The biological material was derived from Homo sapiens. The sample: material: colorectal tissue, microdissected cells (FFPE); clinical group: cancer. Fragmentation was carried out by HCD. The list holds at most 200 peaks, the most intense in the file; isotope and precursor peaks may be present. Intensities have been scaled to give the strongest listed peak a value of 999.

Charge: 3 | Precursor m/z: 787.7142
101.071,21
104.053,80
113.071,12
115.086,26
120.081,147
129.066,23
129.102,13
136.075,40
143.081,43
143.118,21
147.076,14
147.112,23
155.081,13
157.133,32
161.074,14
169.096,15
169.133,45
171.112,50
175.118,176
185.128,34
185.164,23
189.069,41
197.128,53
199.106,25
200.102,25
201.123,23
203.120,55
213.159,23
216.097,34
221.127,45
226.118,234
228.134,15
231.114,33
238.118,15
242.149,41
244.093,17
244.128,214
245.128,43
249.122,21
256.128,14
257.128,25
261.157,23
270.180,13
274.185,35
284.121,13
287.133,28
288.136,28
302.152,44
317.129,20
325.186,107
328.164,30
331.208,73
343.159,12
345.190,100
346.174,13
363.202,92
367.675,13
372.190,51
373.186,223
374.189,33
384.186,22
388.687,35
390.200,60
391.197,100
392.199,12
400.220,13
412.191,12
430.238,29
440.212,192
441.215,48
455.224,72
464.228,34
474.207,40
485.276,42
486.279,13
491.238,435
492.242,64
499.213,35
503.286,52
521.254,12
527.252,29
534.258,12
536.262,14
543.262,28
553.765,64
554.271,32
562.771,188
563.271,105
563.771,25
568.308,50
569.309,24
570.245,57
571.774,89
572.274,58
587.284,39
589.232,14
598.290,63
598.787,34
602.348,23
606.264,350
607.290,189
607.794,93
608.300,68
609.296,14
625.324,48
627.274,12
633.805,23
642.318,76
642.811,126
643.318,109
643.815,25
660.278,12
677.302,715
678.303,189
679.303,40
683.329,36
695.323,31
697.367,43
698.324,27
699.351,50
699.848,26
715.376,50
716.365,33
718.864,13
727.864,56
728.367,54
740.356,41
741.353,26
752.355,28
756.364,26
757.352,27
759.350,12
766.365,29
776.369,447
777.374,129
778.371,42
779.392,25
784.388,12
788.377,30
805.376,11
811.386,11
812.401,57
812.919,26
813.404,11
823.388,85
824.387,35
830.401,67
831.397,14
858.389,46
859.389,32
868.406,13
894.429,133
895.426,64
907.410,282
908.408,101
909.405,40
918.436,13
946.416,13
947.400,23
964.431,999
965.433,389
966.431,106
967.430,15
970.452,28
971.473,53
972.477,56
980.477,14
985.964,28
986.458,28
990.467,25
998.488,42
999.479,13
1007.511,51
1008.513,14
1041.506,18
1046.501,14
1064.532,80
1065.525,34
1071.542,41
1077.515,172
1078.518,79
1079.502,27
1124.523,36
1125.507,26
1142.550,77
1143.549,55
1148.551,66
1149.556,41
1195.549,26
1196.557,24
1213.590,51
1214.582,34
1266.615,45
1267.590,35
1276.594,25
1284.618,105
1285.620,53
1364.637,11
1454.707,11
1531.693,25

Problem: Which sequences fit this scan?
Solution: AATFPVQDPASGAALGMVADC(cam)GVR
Est. probability: 0.99

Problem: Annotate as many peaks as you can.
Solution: 964.431 is y9, 677.302 is y6, 776.369 is y7, 491.238 is y4, 965.433 is y9+i, 606.264 is y5, 907.410 is y8, 226.118 is b3-H2O, 373.186 is b4-H2O, 244.128 is b3, 440.212 is int PVQD, 678.303 is y6+i, 175.118 is y1, 1077.515 is y10, 120.081 is F immonium, 777.374 is y7+i, 325.186 is int PVQ, 966.431 is y9+2i, 1284.618 is b14, 908.408 is y8+i, 391.197 is b4, 363.202 is a4, 104.053 is M immonium, 1078.518 is y10+i, 1142.550 is b12, 331.208 is y3, 455.224 is int PASGAA, 608.300 is int PVQDPA, 830.401 is b8, 1148.551 is y11, 492.242 is y4+i, 203.120 is int MV-CO, 1143.549 is b12+i, 197.128 is int PV, 1285.620 is b14+i, 1213.590 is b13, 171.112 is int LG, 715.376 is b7, 441.215 is int PVQD+i, 169.133 is int PV-CO, 1266.615 is b14-H2O, 221.127 is int TF-CO, 302.152 is int LGM, 143.081 is b2, 245.128 is int FP, 697.367 is b7-H2O, 998.488 is b10, 778.371 is y7+2i, 740.356 is y22³⁺, 1149.556 is y11+i, 189.069 is int GM, 242.149 is int ALG, 679.303 is y6+2i, 474.207 is y4-NH3, 909.405 is y8+2i, 1124.523 is b12-H2O, 274.185 is y2, 388.687 is y7²⁺, 1267.590 is b14-NH3, 216.097 is int ASG, 185.128 is int AL, 374.189 is b4-H2O+i, 231.114 is int MV, 157.133 is int AL-CO, 328.164 is int TFP-H2O, 766.365 is y16²⁺, 985.964 is y20²⁺, 986.458 is y20²⁺+i, 288.136 is int GMV, 287.133 is int ASGA, 1125.507 is b12-NH3, 115.086 is a2, 200.102 is int GAA, 947.400 is y9-NH3, 129.066 is int GA, 384.186 is int PASGA, 249.122 is int TF, 143.118 is int LG-CO, 101.071 is Q immonium, 317.129 is int C(cam)GV, 244.093 is int QD, 238.118 is int PAS-H2O, 228.134 is int VQ, 169.096 is int PA, 967.430 is y9+3i, 589.232 is y5-NH3, 980.477 is b10-H2O, 831.397 is b8+i, 256.128 is int PAS, 161.074 is int GM-CO, 346.174 is int TFP, 946.416 is y9-H2O, 284.121 is int DPA, 392.199 is b4+i, 660.278 is y6-NH3, 343.159 is int VQD, 759.350 is y7-NH3